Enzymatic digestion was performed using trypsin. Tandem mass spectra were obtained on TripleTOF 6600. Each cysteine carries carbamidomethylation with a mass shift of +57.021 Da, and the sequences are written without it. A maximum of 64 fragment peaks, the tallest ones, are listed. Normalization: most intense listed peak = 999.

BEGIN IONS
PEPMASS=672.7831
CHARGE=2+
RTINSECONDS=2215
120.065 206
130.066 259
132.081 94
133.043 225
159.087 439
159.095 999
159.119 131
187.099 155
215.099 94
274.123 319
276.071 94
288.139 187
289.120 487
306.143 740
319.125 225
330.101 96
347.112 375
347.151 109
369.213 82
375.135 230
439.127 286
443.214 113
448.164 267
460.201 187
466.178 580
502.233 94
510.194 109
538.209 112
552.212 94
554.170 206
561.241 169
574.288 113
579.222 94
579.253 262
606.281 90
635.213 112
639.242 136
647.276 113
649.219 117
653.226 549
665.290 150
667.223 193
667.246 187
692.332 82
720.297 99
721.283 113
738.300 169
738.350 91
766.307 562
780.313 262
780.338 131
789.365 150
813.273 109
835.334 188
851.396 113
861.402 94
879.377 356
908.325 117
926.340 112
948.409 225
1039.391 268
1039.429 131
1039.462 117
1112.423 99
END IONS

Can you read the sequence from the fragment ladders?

Precursor m/z = 672.7831, charge = 2+, neutral mass = 1343.552 Da.

With water plus a proton (19.018) as the starting point, the y ladder from the C-terminus reads:
y1 120.065: +101.047 = T
y2 306.143: +186.078 = W
y3 466.178: +160.035 = C(+57.02)
y4 579.253: +113.075 = L/I
y5 692.332: +113.079 = L/I
From the final y ion to the whole peptide (MH+): 652.23 = a gap, not read here

b series, read from the N-terminus, beginning at a proton (1.007):
b2 215.099: +214.092 = maybe D + V; order not shown
b3 375.135: +160.036 = C(+57.02)
b5 653.226: +278.091 = maybe D + Y, or F + M, or M + M(+15.99); order not shown
b6 766.307: +113.081 = L/I
b7 879.377: +113.070 = L/I
The last b ion falls 447.17 short of MH+ minus water, which corresponds to a gap, not read here

The steps fix [214.092]C[278.091]LLCWT, where a mass stands for residues that they leave open. L stands for leucine or isoleucine, which have the same mass.

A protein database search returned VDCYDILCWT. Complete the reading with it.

- VD: calculated 214.095, observed 214.092
- YD: calculated 278.090, observed 278.091
The whole peptide comes to 1343.553 Da, against 1343.552 measured.

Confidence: near certain
Assignments: y1 (120.065), imm C(cam) (133.043), b2 (215.099), y2-H2O (288.139), y2 (306.143), b3 (375.135), int DCY (439.127), y3-H2O (448.164), int LCW (460.201), y3 (466.178), int DILC (502.233), int CYDI (552.212), y4-H2O (561.241), y4 (579.253), b5-H2O (635.213), b5 (653.226), y5 (692.332), b6 (766.307), y6-H2O (789.365), a7 (851.396), b7 (879.377), b8 (1039.429)